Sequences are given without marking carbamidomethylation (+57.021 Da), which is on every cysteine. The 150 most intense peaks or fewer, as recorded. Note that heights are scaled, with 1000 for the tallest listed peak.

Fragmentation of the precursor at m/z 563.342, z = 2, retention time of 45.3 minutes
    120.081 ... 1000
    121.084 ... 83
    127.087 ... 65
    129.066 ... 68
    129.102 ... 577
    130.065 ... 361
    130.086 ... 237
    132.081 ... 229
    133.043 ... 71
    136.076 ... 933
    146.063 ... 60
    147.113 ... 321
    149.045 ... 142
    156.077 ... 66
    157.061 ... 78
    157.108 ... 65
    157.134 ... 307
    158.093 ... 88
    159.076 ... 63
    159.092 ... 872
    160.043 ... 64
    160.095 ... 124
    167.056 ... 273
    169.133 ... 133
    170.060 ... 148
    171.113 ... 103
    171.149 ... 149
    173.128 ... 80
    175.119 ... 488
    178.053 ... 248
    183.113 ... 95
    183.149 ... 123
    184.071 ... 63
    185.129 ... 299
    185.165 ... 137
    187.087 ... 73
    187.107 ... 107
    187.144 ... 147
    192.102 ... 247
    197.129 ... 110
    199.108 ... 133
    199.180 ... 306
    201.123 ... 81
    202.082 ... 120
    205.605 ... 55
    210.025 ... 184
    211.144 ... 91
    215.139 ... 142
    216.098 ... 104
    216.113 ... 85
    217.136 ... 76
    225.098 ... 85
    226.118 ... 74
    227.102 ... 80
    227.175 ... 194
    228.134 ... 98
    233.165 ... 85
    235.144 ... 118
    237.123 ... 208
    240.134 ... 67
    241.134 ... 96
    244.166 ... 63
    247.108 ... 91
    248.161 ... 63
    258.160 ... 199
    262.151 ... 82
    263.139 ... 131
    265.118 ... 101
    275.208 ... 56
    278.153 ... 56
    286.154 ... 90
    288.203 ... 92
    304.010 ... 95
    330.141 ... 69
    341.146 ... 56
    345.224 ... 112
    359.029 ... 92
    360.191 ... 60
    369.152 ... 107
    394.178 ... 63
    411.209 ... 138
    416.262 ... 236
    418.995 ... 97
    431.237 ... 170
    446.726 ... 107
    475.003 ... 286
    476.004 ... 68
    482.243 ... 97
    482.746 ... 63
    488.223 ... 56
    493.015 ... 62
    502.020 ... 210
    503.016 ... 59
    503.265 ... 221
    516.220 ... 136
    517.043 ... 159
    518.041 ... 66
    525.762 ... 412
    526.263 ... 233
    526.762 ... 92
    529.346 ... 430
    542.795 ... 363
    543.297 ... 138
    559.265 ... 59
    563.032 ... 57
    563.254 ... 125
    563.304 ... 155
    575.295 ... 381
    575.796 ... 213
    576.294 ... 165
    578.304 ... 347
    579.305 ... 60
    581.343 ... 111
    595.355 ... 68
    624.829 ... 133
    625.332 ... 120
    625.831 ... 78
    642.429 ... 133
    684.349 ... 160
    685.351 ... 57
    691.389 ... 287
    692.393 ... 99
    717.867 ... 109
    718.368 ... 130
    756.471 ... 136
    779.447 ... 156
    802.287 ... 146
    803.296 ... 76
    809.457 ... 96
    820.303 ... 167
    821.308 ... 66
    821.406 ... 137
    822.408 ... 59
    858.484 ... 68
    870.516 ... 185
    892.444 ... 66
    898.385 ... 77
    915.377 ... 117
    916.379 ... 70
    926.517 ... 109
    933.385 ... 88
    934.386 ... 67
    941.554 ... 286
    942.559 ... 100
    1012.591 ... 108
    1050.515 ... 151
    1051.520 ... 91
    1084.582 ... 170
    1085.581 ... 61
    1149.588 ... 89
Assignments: y1-H2O 157.11; a2 157.13; y1-NH3 158.09; y1 175.12; b2 185.13; y2 288.20; y3 345.22; y4 416.26; y5 529.35; y6 642.43; y7 756.47; y8 870.52; y9 941.55; y9 13C 942.56; y10 1012.59
Potential peptides:
1. LAANNLLAGLR: 0.99
Chemical formula: C49H88N16O14; Intensity explained: 13%; Bonds covered: 10 of 10; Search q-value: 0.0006; Protein's organism: Homo sapiens

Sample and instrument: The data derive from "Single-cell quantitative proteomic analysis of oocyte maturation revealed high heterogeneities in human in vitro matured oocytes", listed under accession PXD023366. Sample: Homo sapiens. Digest: trypsin. Acquisition details: instrument Q Exactive HF, fragmentation HCD.